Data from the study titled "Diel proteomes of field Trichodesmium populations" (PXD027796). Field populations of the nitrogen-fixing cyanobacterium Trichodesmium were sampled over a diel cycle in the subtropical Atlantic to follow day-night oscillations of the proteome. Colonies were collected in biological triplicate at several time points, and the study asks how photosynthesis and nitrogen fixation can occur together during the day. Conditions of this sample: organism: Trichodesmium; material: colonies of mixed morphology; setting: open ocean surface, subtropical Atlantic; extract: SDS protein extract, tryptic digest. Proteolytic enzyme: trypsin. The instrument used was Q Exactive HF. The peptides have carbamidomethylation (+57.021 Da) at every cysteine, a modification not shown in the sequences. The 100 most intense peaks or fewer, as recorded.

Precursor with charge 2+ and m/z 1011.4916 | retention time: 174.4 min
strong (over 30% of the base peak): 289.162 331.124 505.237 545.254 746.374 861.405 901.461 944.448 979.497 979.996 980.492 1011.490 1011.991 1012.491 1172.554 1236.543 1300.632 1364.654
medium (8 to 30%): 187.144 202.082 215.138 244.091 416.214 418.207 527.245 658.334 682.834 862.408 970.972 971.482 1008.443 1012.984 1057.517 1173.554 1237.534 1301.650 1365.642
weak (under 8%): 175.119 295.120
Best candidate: NLSTEIKDIM(+15.99)DQISEGGR, probability 0.99
Calculated monoisotopic mass: 2020.9735 Da | Share of listed intensity explained: 82% | Bond coverage: 12 of 17 | Stretches of unproven order: N1-T4, Q12-I13
Marked peaks: precursor-CH4SO++ (979.497); precursor++ iso1 (1011.991); precursor++ (1011.490); precursor-CH4SO++ iso1 (979.996); precursor-CH4SO++ iso2 (980.492); precursor++ iso2 (1012.491); b5+ (545.254); y5+ (505.237); y11-CH4SO+ (1172.554); y7+ (746.374); y12+ (1364.654); y3+ (289.162); internal SEGG (331.124); y9-CH4SO+ (944.448); b8+ (901.461); y8+ (861.405); y11+ (1236.543); y11-CH4SO+ iso1 (1173.554); b5-H2O+ (527.245); y8+ iso1 (862.408); b6+ (658.334); y9+ (1008.443); internal DQ (244.091); b4+ (416.214); y12++ (682.834); y4+ (418.207); y1+ (175.119)